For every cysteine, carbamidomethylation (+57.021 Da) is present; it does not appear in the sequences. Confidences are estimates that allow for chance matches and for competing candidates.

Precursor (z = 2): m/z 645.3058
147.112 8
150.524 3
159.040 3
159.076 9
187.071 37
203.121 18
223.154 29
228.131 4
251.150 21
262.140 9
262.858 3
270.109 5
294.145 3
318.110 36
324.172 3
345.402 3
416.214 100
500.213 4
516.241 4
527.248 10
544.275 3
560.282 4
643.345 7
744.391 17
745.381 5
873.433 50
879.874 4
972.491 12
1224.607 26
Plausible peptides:
1) GEMVETVQPGDK [confident, 99%]
Chemical formula: C53H88N14O21S
Calculated mass: 1288.5969 Da
Mass error: +0.1 ppm
Share of listed intensity explained: 69%
Species: Caenorhabditis elegans
Observed mass: 1288.597 Da
Peak annotations: 147.112: y1 +K, 262.140: y2 +D, 416.214: y4 +PG, 544.275: y5 +Q, 643.345: y6 +V, 744.391: y7 +T, 873.433: y8 +E, 972.491: y9 +V, 187.071: b2 +GE, 318.110: b3 +M, 527.248: y5-17, 159.076: a2, 270.109: int PGD

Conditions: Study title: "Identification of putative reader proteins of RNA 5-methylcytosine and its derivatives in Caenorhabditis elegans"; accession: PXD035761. Source organism: Caenorhabditis elegans. Sample conditions: material: whole worm lysate, RNA bait pulldown; time: gravid adult; medium: NGM plates with E. coli HB101. Proteins were digested with trypsin. These spectra were measured on Q Exactive. Charge deconvolution was applied to those fragments whose charge was readable.